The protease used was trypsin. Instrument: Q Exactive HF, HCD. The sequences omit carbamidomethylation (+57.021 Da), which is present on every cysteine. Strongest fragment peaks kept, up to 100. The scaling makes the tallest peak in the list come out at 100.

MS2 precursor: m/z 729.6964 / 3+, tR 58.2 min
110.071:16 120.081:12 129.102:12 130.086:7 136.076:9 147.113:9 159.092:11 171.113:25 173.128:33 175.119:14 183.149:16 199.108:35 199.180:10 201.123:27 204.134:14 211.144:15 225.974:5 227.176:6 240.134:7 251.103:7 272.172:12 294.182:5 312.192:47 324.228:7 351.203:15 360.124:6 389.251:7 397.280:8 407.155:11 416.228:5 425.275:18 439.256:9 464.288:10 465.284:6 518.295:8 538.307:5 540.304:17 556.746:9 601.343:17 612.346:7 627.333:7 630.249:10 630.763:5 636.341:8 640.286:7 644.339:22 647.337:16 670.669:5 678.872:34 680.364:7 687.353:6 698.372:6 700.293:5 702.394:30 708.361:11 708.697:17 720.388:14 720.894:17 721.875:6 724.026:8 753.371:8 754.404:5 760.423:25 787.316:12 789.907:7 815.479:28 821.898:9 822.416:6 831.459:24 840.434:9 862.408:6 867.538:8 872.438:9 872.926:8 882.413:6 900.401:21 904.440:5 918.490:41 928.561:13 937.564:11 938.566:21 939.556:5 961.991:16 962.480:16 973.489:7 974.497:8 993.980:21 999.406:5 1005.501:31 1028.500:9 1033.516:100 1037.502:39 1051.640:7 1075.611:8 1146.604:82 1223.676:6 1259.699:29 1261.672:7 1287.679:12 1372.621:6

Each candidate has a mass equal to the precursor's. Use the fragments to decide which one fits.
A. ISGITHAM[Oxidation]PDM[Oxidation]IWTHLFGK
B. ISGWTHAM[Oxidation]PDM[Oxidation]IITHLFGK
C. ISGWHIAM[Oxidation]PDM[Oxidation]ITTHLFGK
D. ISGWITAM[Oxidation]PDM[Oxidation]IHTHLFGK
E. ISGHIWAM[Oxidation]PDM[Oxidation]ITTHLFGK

B - ISGWTHAM[Oxidation]PDM[Oxidation]IITHLFGK.

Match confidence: 99%
Fragment ions: 110.071 = imm(H) | 120.081 = imm(F) | 129.102 = y1-H2O | 130.086 = y1-NH3 | 147.113 = y1 | 159.092 = imm(W) | 173.128 = a2 | 201.123 = b2 | 204.134 = y2 | 240.134 = b3-H2O | 351.203 = y3 | 360.124 = int M[Oxidation]PD | 464.288 = y4 | 465.284 = int IITH | 538.307 = y9++ | 556.746 = b10++ | 601.343 = y5 | 612.346 = y11-CH4SO++ | 644.339 = y11++ | 702.394 = y6 | 708.361 = precursor-CH4SO+++ | 708.697 = precursor-CH4SO+++ M+1 | 724.026 = precursor-NH3+++ | 753.371 = b7 | 789.907 = y14-CH4SO++ | 815.479 = y7 | 821.898 = y14++ | 840.434 = y15-CH4SO++ | 862.408 = b15++ | 872.438 = y15++ | 900.401 = b8 | 928.561 = y8 | 961.991 = y17-CH4SO++ | 993.980 = y17++ | 1005.501 = y18-CH4SO++ | 1028.500 = y18-H2O++ | 1037.502 = y18++ | 1075.611 = y9 | 1223.676 = y11-CH4SO | 1287.679 = y11 | 1372.621 = b12
Apparently also in the isolation window: TPILDSALEETLR, charge 2, m/z 729.40; its peaks: 175.119 = y1 | 199.108 = b2 | 312.192 = b3 | 389.251 = y3 | 425.275 = b4 | 518.295 = y4 | 540.304 = b5 | 627.333 = b6 | 647.337 = y5 | 698.372 = b7 | 760.423 = y6 | 831.459 = y7 | 918.490 = y8 | 1033.516 = y9 | 1146.604 = y10